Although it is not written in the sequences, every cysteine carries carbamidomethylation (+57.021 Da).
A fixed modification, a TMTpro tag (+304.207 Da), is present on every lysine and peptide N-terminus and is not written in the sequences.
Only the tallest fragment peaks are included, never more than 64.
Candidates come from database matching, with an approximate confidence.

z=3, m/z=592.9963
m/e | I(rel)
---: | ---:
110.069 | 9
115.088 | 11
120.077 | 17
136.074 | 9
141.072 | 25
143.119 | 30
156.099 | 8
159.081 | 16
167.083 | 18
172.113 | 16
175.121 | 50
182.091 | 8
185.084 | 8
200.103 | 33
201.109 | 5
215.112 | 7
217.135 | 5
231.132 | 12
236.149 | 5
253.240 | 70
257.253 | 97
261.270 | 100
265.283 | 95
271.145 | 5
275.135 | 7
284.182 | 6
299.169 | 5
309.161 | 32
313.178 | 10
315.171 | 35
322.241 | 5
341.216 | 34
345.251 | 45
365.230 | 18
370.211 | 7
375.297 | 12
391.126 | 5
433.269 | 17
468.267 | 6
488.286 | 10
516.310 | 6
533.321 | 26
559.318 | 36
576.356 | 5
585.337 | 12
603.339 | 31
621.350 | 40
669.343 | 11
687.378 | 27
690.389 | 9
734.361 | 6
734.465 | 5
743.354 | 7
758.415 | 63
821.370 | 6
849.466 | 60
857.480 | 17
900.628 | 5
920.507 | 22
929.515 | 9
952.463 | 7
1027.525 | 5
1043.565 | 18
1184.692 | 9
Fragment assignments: 175.121 is y1; 299.169 is int(VAQ); 370.211 is int(AVAQ); 433.269 is b1; 488.286 is y4; 516.310 is b2-H2O; 559.318 is y5; 603.339 is b3-H2O; 621.350 is b3; 687.378 is y6; 758.415 is y7; 849.466 is b5; 857.480 is y8; 920.507 is b6; 1043.565 is y10
Peptide call: QTSLDAVAQAVVDR, probability 99%
Modifications: only the fixed ones; Formula: C69[13C]7H130N20[15N]2O26; Intensity explained: 30%; Cleavages seen: 10 of 13

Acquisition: This sample is of Cricetulus griseus origin. Conditions of this sample: run type: fraction series; strain: CHO-K1 GS; material: cells; extract: tryptic peptides, high pH reversed-phase fraction; fraction: fraction 2. Cleaved with trypsin. Measurements were performed with timsTOF Pro as the instrument.